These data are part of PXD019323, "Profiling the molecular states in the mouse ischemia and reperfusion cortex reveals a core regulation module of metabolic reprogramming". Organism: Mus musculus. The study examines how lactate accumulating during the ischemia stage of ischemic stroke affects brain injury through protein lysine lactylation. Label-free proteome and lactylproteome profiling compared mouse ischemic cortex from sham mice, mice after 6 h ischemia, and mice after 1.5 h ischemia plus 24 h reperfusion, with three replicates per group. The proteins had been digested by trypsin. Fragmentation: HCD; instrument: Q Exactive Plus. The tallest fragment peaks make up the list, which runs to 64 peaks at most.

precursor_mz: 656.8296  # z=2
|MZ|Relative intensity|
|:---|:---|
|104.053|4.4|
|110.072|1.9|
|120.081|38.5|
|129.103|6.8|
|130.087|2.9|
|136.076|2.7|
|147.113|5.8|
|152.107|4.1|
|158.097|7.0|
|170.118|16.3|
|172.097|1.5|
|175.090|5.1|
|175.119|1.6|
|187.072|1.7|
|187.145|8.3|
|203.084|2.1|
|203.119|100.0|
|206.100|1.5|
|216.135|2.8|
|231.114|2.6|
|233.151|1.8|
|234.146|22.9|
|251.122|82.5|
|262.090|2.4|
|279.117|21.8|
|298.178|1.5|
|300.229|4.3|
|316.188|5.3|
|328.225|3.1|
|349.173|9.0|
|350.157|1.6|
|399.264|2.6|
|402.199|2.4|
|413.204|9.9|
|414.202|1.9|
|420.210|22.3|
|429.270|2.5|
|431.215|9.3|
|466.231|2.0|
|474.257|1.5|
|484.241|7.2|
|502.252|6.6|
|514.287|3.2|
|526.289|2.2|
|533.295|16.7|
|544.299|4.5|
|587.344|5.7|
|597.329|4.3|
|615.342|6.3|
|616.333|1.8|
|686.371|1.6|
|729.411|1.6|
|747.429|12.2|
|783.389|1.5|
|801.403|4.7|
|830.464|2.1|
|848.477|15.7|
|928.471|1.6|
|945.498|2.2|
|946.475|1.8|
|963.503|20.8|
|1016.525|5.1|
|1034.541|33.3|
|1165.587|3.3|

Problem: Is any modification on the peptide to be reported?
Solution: Yes, the peptide is modified: hydroxyisobutyrylation on K6.

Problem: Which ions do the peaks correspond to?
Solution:
y1 +K 147.113
y2 +S 234.146
y3 +D 349.173
y4 +A 420.210
y5 +I 533.295
y6 +K(+86.04) 747.429
y7 +T 848.477
y8 +D 963.503
y9 +A 1034.541
y10 +M 1165.587
b2 +FM 279.117
b3 +A 350.157
y1-H2O 129.103
y1-NH3 130.087
y2-H2O 216.135
y4-H2O 402.199
y6-H2O 729.411
y7-H2O 830.464
y8-H2O 945.498
y9-H2O 1016.525
b8-H2O 946.475
a2 251.122
internal MA-CO 175.090
internal AD 187.072
internal MA 203.084
internal TK(+86.04)-H2O 298.178
internal K(+86.04)I-CO 300.229
internal TK(+86.04) 316.188
internal K(+86.04)I 328.225
internal K(+86.04)IA 399.264
internal DTK(+86.04)-H2O 413.204
internal TK(+86.04)I 429.270
internal DTK(+86.04) 431.215
internal ADTK(+86.04) 502.252
internal K(+86.04)IAD 514.287
internal DTK(+86.04)I 544.299
immonium M 104.053
immonium F 120.081

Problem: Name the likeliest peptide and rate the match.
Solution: {"FMADTK(+86.04)IADSK": "90%"}

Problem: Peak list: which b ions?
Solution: b2 and b3.

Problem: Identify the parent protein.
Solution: Flotillin-2 (Flot2, Q60634), residues 206 to 216.